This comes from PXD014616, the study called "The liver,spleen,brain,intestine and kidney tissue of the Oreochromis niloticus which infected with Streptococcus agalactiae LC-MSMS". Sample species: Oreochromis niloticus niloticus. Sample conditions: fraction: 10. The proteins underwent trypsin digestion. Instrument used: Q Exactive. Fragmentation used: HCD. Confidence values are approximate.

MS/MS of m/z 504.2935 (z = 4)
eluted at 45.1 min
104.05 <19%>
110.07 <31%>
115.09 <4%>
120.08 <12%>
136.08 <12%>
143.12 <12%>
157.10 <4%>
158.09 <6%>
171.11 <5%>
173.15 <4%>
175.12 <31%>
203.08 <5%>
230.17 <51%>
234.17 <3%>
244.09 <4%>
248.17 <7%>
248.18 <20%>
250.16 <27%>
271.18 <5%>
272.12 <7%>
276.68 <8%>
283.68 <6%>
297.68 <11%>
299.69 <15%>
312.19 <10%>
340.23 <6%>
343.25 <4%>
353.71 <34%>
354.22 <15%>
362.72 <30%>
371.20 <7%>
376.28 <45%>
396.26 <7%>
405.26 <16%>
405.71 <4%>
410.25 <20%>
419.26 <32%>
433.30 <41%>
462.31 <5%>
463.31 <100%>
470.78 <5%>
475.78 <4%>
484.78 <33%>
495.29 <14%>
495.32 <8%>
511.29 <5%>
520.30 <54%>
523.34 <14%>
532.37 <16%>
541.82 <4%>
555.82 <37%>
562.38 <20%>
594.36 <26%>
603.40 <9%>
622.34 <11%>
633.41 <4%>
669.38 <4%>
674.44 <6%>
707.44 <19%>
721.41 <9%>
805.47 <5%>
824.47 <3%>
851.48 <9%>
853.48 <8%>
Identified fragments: y1 = 376.28 | y2 = 463.31 | y3 = 562.38 | y4 = 633.41 | y6 = 805.47 | b2 = 495.32 | b2++ = 248.17 | b3++ = 276.68 | b4++ = 312.19 | b5++ = 362.72 | b6++ = 419.26 | b7++ = 484.78 | b8++ = 520.30 | b9++ = 555.82 | b5-H2O++ = 353.71 | b6-H2O++ = 410.25 | b7-H2O++ = 475.78 | b8-H2O++ = 511.29 | AV-CO internal = 143.12 | VG internal = 157.10 | AV internal = 171.11 | MA internal = 203.08 | GDA internal = 244.09 | VGD internal = 272.12 | M immonium = 104.05 | H immonium = 110.07 | intact tag = 230.17
Possible identities:
1. (tmt)-KHGATIMAAVGDAVSK(tmt)	95%
2. K(tmt)HGATIMAAVGDAVSK(tmt)	5%
These differ only in where the modification sits.
Calculated monoisotopic mass: 2013.1447 Da | Mass error: +0.1 ppm | Explained intensity: 59% | Protein match: Hemoglobin subunit alpha-B (LOC109201896, A0A669CYL7) | Neutral mass: 2013.145 Da